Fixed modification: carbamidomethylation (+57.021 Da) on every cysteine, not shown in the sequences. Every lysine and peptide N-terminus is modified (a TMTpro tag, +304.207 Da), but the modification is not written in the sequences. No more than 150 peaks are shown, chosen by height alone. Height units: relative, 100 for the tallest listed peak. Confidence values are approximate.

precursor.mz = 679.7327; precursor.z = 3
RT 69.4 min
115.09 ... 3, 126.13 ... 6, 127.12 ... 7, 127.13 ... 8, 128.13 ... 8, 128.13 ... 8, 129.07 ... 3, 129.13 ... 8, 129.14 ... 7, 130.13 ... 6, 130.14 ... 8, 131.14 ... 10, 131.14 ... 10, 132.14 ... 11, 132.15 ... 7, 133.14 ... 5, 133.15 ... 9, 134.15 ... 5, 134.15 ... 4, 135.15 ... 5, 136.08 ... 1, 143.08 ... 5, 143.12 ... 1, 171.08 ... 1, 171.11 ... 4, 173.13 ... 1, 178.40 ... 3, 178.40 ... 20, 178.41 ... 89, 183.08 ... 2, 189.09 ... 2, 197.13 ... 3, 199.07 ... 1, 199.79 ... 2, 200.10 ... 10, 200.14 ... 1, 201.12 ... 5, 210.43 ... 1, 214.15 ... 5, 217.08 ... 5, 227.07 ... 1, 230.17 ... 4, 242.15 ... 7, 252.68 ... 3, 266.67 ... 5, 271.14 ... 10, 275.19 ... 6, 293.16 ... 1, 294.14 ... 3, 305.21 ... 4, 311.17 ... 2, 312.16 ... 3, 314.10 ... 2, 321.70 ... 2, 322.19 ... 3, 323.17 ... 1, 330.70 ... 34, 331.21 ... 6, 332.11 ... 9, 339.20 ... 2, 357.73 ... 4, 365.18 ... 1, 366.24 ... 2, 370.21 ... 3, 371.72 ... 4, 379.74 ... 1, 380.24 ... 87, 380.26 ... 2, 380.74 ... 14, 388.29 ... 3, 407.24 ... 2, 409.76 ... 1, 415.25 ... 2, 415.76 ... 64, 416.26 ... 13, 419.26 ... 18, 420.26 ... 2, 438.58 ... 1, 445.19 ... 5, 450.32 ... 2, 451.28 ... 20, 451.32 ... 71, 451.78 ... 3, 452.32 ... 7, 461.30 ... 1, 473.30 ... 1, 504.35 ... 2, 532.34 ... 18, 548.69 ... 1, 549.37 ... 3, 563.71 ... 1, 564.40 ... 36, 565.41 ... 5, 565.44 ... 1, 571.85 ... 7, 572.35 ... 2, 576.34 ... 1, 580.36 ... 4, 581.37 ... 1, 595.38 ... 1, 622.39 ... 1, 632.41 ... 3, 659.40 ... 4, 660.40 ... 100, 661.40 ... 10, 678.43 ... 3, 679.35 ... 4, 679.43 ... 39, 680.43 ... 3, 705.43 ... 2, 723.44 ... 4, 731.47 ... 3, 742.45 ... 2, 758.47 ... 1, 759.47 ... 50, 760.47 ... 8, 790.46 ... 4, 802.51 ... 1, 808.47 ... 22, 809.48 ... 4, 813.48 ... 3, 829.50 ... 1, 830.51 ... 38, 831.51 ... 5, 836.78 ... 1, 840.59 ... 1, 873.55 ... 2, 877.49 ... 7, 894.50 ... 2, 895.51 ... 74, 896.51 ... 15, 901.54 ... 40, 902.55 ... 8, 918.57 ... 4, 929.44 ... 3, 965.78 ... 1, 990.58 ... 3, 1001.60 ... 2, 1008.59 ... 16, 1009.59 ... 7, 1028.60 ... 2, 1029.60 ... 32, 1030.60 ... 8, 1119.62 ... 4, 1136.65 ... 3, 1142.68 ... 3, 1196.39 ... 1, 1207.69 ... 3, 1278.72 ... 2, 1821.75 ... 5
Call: NLQVAAQISEDLK (confident)
Mods: only the fixed ones | Precursor mass error: -0.0 ppm | Protein: Exocyst complex component 3 (EXOC3, O60645) | Position in protein: 435-447 | Species: Homo sapiens | Stretches of unproven order: E10-D11
Explained peaks:
- 115.09: internal-AA-CO
- 126.13: reporter ion
- 127.12: reporter ion
- 127.13: reporter ion
- 128.13: reporter ion
- 128.13: reporter ion
- 129.13: reporter ion
- 129.14: reporter ion
- 130.13: reporter ion
- 130.14: reporter ion
- 131.14: reporter ion
- 131.14: reporter ion
- 132.14: reporter ion
- 132.15: reporter ion
- 133.14: reporter ion
- 133.15: reporter ion
- 134.15: reporter ion
- 134.15: reporter ion
- 135.15: reporter ion
- 143.08: internal-AA
- 143.12: internal-VA-CO
- 171.11: internal-VA
- 173.13: internal-IS-CO
- 189.09: internal-SE-CO
- 199.07: internal-SE-H2O
- 200.10: internal-AQ
- 201.12: internal-IS
- 214.15: internal-LQ-CO
- 217.08: internal-SE
- 242.15: internal-LQ
- 271.14: internal-AAQ
- 305.21: tag ion
- 314.10: internal-SED-H2O
- 332.11: internal-SED
- 370.21: internal-QVAA
- 419.26: b1
- 420.26: b1+i
- 445.19: internal-ISED
- 451.32: y1
- 452.32: y1+i
- 504.35: a2
- 532.34: b2
- 564.40: y2
- 565.41: y2+i
- 632.41: a3
- 660.40: b3
- 661.40: b3+i
- 731.47: a4
- 742.45: b4-NH3
- 759.47: b4
- 760.47: b4+i
- 790.46: y4-H2O
- 802.51: a5
- 808.47: y4
- 809.48: y4+i
- 813.48: b5-NH3
- 830.51: b5
- 831.51: b5+i
- 873.55: a6
- 877.49: y5-H2O
- 895.51: y5
- 896.51: y5+i
- 901.54: b6
- 902.55: b6+i
- 990.58: y6-H2O
- 1001.60: a7
- 1008.59: y6
- 1009.59: y6+i
- 1029.60: b7
- 1030.60: b7+i
- 1119.62: y7-NH3
- 1136.65: y7
- 1142.68: b8
- 1207.69: y8
- 1278.72: y9

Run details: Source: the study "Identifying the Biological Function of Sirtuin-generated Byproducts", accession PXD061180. The material is from Homo sapiens. Conditions of this sample: strain: HCT116; material: cell lysate; extract: soluble fraction after 48-58 °C heat gradient; multiplexed treatments: water control, O-acetyl-ADP-ribose, ADP-ribose, nicotinamide, NAD, AMP (1 mM each). Digestion was done with trypsin. Mass spectrometer Orbitrap Fusion Lumos, fragmentation HCD.